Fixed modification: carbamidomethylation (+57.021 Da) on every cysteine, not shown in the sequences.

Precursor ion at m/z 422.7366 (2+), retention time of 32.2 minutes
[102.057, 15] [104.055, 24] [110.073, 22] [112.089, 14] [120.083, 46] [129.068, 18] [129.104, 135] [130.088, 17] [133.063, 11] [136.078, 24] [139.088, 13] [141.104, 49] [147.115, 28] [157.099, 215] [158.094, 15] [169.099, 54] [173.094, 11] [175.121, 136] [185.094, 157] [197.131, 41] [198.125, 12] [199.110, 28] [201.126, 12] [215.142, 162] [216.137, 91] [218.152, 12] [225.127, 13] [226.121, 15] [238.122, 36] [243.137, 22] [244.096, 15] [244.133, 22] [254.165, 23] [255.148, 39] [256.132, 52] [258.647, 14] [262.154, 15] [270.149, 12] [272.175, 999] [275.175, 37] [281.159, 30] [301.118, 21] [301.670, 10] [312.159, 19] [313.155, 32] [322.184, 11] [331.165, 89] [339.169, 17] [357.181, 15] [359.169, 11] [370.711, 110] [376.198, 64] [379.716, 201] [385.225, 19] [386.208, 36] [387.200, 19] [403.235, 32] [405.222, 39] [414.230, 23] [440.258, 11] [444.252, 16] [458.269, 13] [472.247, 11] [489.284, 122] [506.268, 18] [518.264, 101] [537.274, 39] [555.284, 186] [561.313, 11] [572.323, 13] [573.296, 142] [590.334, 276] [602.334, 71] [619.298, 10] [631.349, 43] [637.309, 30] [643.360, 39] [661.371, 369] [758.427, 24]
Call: EISKDPR 85%
Share of listed intensity explained: 41%
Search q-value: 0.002
Precursor neutral mass: 843.459 Da
Residues the ladder does not order: E1-I2, S3-K4
Peak assignments:
102.057,a1
112.089,Imm-R-NH3
158.094,y1-NH3
175.121,y1
215.142,a2
225.127,b2-H2O
243.137,b2
254.165,y2-H2O
255.148,y2-NH3
272.175,y2
301.670,y5²⁺
312.159,b3-H2O
313.155,SKD-H2O internal
331.165,SKD internal
387.200,y3
440.258,b4-H2O
444.252,ISKD internal
458.269,b4
555.284,b5-H2O
573.296,b5
602.334,y5

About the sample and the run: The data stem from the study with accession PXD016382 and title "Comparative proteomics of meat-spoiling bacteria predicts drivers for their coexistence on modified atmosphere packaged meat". Conditions of this sample: material: bacterial cells; medium: meat simulation medium; time: exponential growth phase. Digested with trypsin. Fragmentation: HCD; instrument: Q Exactive HF-X.